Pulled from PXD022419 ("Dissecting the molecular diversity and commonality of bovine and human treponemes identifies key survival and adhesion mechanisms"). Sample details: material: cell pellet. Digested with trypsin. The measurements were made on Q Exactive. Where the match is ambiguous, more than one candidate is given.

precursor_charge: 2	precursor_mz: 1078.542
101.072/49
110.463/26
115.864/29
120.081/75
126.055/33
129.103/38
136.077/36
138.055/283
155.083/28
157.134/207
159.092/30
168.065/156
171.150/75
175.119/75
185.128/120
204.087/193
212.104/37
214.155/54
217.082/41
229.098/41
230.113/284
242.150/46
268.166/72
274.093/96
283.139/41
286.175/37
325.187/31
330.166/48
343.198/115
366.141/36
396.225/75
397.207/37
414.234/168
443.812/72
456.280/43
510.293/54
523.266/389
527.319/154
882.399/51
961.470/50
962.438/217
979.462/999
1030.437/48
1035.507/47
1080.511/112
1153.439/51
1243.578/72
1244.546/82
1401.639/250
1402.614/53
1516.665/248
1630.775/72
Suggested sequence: ALTQLIDGTYTPPFDNSFR
Confidence: 0.99
Runners-up: none
Mods: none; Calculated monoisotopic mass: 2155.0586 Da; Matched intensity: 71%; Bond coverage: 12 of 18; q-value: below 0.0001; Source protein: Alpha-1,4 glucan phosphorylase (HMPREF9195_00355, A0AA87NN68)
Fragment ions:
y8	979.462
y4	523.266
int(TQ)	230.113
y12	1401.639
y13	1516.665
y8-NH3	962.438
a2	157.134
b4	414.234
b5	527.319
b2	185.128
int(LTQ)	343.198
y9	1080.511
y1	175.119
b4-H2O	396.225
imm F	120.081
b3-H2O	268.166
y10	1243.578
b5-NH3	510.293
int(QL-CO)	214.155
y7	882.399
imm Q	101.072
int(QL)	242.150
int(LTQL)	456.280
b4-NH3	397.207
b3	286.175
int(TQ-H2O)	212.104
imm Y	136.077
int(LTQ-H2O)	325.187